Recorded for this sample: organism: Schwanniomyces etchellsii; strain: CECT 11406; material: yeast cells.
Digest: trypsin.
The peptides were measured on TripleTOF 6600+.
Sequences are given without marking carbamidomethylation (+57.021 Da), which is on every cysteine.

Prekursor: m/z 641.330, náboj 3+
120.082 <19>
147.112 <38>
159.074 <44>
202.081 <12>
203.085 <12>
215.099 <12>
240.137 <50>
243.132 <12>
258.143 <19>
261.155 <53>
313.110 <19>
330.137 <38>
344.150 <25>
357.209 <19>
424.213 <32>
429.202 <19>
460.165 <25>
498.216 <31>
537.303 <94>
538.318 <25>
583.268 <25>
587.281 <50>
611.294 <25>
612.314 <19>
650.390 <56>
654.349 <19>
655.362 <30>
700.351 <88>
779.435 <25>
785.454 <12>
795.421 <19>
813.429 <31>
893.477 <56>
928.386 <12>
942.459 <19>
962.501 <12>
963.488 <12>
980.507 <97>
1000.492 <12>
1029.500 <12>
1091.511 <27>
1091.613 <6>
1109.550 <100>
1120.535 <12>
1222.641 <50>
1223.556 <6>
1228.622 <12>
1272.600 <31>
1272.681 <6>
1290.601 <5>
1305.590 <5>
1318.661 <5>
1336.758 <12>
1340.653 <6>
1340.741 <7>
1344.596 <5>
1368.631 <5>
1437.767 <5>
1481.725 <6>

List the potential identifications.
ASVVDDIIESNEILYNK
Probability: 99%
Lower-ranked matches: none

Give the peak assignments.
y1 (147.112); y2 (261.155); y3 (424.213); y4 (537.303); y5 (650.390); y6 (779.435); y7 (893.477); y8 (980.507); y9 (1109.550); y10 (1222.641); b2 (159.074); b3 (258.143); b4 (357.209); b7 (700.351); b8 (813.429); b10 (1029.500); b12 (1272.600); y8-H2O (962.501); y8-NH3 (963.488); b3-H2O (240.137); b8-H2O (795.421); b13-NH3 (1368.631); b14-NH3 (1481.725); internal SN (202.081); internal IE (243.132); internal ESNE (460.165)